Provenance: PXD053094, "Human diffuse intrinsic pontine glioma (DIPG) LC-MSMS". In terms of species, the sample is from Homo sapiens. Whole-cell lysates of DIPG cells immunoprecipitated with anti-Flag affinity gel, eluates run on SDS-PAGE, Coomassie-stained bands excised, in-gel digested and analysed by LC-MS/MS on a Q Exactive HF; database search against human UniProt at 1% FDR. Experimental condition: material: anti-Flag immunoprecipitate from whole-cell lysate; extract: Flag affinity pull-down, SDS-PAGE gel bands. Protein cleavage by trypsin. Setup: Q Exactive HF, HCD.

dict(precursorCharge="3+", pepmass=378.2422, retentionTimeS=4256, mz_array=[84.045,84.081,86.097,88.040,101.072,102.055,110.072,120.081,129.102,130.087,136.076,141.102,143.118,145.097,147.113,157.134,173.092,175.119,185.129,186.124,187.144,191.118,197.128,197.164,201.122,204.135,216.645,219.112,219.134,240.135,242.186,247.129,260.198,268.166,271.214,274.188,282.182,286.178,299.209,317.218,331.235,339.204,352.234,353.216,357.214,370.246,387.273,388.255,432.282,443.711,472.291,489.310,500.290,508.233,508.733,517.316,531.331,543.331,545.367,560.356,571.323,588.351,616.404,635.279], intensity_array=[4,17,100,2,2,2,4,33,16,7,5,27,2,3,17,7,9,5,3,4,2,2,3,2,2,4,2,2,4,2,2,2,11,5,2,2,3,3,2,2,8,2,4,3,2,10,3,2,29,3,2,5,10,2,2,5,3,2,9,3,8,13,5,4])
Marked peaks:
  147.113 y1
  260.198 y2
  331.235 y3
  432.282 y4
  216.645 y4 2+
  545.367 y5
  616.404 y6
  186.124 b1
  299.209 b2
  370.246 b3
  517.316 b4
  588.351 b5
  129.102 y1-H2O
  130.087 y1-NH3
  242.186 y2-H2O
  282.182 b2-NH3
  141.102 b2-H2O 2+
  352.234 b3-H2O
  353.216 b3-NH3
  500.290 b4-NH3
  571.323 b5-NH3
  271.214 a2
  560.356 a5
  145.097 internal TA-CO
  157.134 internal IA-CO
  173.092 internal TA
  185.129 internal IA
  191.118 internal AF-CO
  219.112 internal AF
  268.166 internal AIT-H2O
  286.178 internal AIT
  357.214 internal AITA
  84.081 immonium K-NH3
  86.097 immonium L/I
  120.081 immonium F
Proposed peptide: [Carbamidomethyl]-KIAFAITAIK
Estimated confidence: 85%
Alternatives: K[Carbamidomethyl]IAFAITAIK, 5%
The fragments leave the site open.
Chemical formula: C54H93N13O13
Calculated monoisotopic mass: 1131.7016 Da
Precursor error: +2.8 ppm
Matched intensity: 83%
Cleavages seen: 9 of 9
Protein match: Small ribosomal subunit protein uS13 (RPS18, P62269)